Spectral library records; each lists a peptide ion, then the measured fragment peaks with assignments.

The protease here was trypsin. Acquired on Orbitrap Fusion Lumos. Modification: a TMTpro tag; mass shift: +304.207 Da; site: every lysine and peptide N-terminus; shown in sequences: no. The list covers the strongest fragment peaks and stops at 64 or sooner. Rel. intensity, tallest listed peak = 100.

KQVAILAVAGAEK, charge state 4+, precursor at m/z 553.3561
197.128; 21
221.084; 5
226.811; 14
226.826; 33
230.170; 6
233.181; 5
239.095; 6
241.091; 5
274.690; 5
281.680; 8 "y2-H2O^2+"
299.062; 9
300.062; 10
305.215; 15 "cleaved tag"
310.212; 22
345.897; 14
355.069; 15
356.070; 27
360.028; 6
369.262; 4 "b1^2+"
388.287; 9
421.286; 6
429.286; 3
433.290; 8 "b2^2+"
450.314; 4
451.319; 48 "y1"
457.280; 6
482.326; 7
482.824; 15 "b3^2+"
517.841; 10
518.343; 75 "b4^2+"
548.372; 54
560.889; 9
574.384; 12
574.885; 100 "b5^2+"
580.360; 22 "y2"
617.433; 5
630.925; 7
631.426; 67 "b6^2+"
649.420; 8
651.398; 9 "y3"
666.445; 7
666.945; 71 "b7^2+"
708.419; 20 "y4"
716.486; 5 "b8^2+"
748.939; 5
751.451; 6
751.950; 8
779.459; 9 "y5"
792.384; 5
793.389; 5
796.490; 8
945.579; 3
1171.736; 3
2176.913; 3
Posterior probability: 0.99

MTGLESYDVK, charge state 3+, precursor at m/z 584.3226
136.075; 30 "Imm-Y"
218.802; 4
223.107; 10 "internal-SY-CO"
226.821; 100
230.170; 7
243.133; 4 "internal-LE"
251.102; 5 "internal-SY"
272.889; 5
288.661; 6
297.541; 4
305.215; 14 "cleaved tag"
323.225; 5
366.129; 16 "internal-SYD"
378.370; 4
388.289; 4
418.298; 6
419.261; 4
431.156; 6
436.255; 14 "b1"
451.319; 82 "y1"
475.319; 16
522.357; 4
537.298; 7 "b2"
550.389; 30 "y2"
594.322; 62 "b3"
610.384; 6
638.383; 13
665.415; 32 "y3"
679.413; 10 "a4"
707.408; 42 "b4"
736.940; 4
769.849; 6
791.868; 6
836.449; 27 "b5"
905.473; 16 "b6-H2O"
915.516; 7 "y5"
923.479; 5 "b6"
1058.267; 4
1201.564; 9 "b8"
1207.488; 4
Posterior probability: 0.99

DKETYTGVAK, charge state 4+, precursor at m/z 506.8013
136.076; 25 "Imm-Y"
226.816; 16
226.832; 5
230.170; 5
232.140; 3
233.180; 3
235.003; 2
237.123; 2
247.108; 3
261.683; 5 "y2^2+"
265.655; 2
305.214; 13 "cleaved tag"
345.224; 4
346.215; 3
348.156; 4
354.728; 8
355.547; 3
361.549; 7
376.252; 3
388.287; 7
420.241; 9 "b1"
426.775; 20 "b2^2+"
442.188; 6
451.320; 70 "y1"
453.256; 7
458.309; 12
490.795; 7
491.296; 67 "b3^2+"
522.357; 100 "y2"
527.823; 14
532.815; 30 "b4-H2O^2+"
541.319; 10
541.820; 80 "b4^2+"
609.353; 20
614.348; 6 "b5-H2O^2+"
621.424; 8 "y3"
623.351; 30 "b5^2+"
673.876; 16 "b6^2+"
678.445; 13 "y4"
680.375; 7
693.382; 17 "b7-H2O^2+"
701.887; 8
702.386; 72 "b7^2+"
708.451; 9
737.918; 3
745.251; 2
752.419; 2
779.494; 4 "y5"
823.453; 1
826.468; 2
837.493; 2
907.502; 2
925.503; 1
927.512; 1
1059.569; 1
1060.574; 2
1090.572; 2
1145.592; 1
1174.604; 2
1228.642; 2
1242.633; 2
1245.635; 4
1248.643; 3
Posterior probability: 0.99